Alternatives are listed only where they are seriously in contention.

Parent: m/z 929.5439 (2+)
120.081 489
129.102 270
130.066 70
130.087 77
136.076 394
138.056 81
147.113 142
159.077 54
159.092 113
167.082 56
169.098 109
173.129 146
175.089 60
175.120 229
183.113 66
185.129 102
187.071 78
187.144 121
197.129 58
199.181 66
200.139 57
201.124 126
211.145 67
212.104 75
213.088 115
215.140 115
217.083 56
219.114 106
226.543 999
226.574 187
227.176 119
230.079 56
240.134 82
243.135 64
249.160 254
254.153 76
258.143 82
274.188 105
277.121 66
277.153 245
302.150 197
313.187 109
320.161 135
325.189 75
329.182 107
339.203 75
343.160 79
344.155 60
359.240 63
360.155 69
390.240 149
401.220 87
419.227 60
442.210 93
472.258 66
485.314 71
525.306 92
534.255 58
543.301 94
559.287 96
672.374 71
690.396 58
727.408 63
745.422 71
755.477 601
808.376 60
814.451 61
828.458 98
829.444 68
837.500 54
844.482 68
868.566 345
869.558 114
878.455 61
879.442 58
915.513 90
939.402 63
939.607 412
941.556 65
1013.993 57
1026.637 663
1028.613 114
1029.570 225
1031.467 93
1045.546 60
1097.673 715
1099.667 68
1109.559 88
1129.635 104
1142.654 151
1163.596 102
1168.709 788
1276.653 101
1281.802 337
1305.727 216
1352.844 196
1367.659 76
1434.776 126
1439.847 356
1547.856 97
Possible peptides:
  FATVSALAASALPSLVLAR: 0.99
Theoretical neutral mass: 1857.0724 Da | Error: +0.5 ppm | Cleavages seen: 13 of 18 | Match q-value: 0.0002 | Measured neutral mass: 1857.073 Da | Order not fixed by the main ion series: F1-A2, P13-V16, L17-A18
Peak annotations: imm F 120.08, SA internal 159.08, TV-CO internal 173.13, y1 175.12, TV-H2O internal 183.11, AL internal 185.13, TV internal 201.12, LP internal 211.15, b2 219.11, b3-H2O 302.15, b3 320.16, y3 359.24, b4-H2O 401.22, b4 419.23, b6-H2O 559.29, b7-H2O 672.37, y7 755.48, b9-H2O 814.45, y8 868.57, y9 939.61, y10 1026.64, y11 1097.67, y12 1168.71, y13 1281.80, y14 1352.84, y15 1439.85

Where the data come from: This one is from Fomitopsis pinicola. Enzyme: trypsin. The instrument used was Orbitrap Exploris 480.